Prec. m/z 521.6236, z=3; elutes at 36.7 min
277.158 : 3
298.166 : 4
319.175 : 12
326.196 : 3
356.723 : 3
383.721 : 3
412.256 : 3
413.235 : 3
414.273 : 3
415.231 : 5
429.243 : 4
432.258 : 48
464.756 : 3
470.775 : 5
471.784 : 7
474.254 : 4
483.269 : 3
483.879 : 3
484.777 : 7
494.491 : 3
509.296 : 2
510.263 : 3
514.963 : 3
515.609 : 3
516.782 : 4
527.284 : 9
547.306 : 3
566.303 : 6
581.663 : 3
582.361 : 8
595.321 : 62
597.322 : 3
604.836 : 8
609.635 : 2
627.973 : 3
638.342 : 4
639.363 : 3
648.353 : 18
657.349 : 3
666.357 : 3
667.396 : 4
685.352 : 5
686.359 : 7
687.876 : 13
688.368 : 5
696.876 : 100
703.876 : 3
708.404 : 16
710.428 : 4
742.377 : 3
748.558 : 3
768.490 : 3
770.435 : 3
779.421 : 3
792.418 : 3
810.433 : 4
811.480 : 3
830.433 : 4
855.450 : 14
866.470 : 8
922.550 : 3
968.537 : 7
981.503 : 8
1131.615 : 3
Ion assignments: 319.175 = y3 +GSR; 432.258 = y4 +L; 595.321 = y5 +Y; 298.166 = y5 2+; 708.404 = y6 +L; 866.470 = y8 +SA; 981.503 = y9 +D; 604.836 = y11 2+ +KV; 648.353 = y12 2+ +S; 696.876 = y13 2+ +P; 582.361 = b5; 855.450 = b8 +DSA; 968.537 = b9 +L; 484.777 = b9 2+; 1131.615 = b10 +Y; 566.303 = b10 2+; 415.231 = y4-NH3; 687.876 = y13-H2O 2+; 688.368 = y13-NH3 2+; 686.359 = b13-NH3 2+; 412.256 = int. PSKV; 527.284 = int. PSKVD
Proposed sequence: (cam)-IPSKVDSALYLGSR
Reliability: 85%
Formula: C69H115N19O22; Calculated monoisotopic mass: 1561.8464 Da; Explained intensity: 73%; Bonds covered: 9 of 13; Precursor neutral mass: 1561.849 Da

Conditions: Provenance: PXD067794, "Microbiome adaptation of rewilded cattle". Origin (species): Bos taurus. The study examines the gut microbiome of a herd of rewilded cattle foraging on forest plants, grasses and seaweeds, using metagenomics, metaproteomics and plant DNA sequencing. Faecal samples from one collection period were analysed by metaproteomics to see which forages are digested and how microbial functions look. Recorded for this sample: material: feces; setting: rewilded free-ranging herd, forest and coastal foraging; extract: microbial cell protein, in-gel tryptic digest. Proteolysis: trypsin. MS/MS acquired on timsTOF Pro.